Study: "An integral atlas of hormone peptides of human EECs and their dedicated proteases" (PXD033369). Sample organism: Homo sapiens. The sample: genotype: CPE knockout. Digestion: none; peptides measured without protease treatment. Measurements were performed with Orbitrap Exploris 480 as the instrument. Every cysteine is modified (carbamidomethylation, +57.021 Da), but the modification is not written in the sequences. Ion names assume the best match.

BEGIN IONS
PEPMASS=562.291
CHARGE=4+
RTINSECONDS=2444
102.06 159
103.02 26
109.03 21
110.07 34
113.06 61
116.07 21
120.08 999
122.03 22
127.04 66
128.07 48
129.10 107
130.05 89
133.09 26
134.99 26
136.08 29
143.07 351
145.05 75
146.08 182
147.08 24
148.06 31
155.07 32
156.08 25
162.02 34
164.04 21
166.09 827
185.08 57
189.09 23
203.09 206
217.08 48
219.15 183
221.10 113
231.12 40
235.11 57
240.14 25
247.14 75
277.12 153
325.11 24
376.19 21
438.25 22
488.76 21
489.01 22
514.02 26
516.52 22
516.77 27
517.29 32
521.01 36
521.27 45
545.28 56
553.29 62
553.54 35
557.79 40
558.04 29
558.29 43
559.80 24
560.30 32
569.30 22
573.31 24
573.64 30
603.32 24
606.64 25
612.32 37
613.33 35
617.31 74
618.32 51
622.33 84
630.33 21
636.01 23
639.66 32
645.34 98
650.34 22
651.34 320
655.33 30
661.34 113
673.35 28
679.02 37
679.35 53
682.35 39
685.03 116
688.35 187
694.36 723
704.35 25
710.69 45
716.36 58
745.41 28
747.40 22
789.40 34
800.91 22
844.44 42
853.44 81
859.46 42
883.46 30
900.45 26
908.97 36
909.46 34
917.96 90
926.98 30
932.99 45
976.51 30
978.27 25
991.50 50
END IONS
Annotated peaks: 102.06 immonium E, 120.08 immonium F, 166.09 y1, 189.09 int. SE-CO, 217.08 int. SE, 219.15 a2, 235.11 int. FS, 247.14 b2, 277.12 y2-H2O, 376.19 b3, 438.25 b7++, 557.79 prec-H2O++++, 558.04 prec-NH3++++, 558.29 prec-NH3++++ M+1, 559.80 b9++, 560.30 b9++ M+1, 573.31 b14+++, 573.64 b14+++ M+1, 617.31 b10++, 622.33 b15+++, 651.34 b16+++, 694.36 b17+++, 716.36 y17+++, 745.41 b12++, 747.40 b6, 859.46 b14++, 926.98 y15-H2O++, 932.99 b15++, 976.51 b16++, 991.50 y16-H2O++
Candidate sequences:
1. VFEKKDKNEDKKIDFSEF (confident)
Theoretical neutral mass: 2245.1267 Da
Matched intensity: 54%
Bonds covered: 12 of 17
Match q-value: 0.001
Measured neutral mass: 2245.135 Da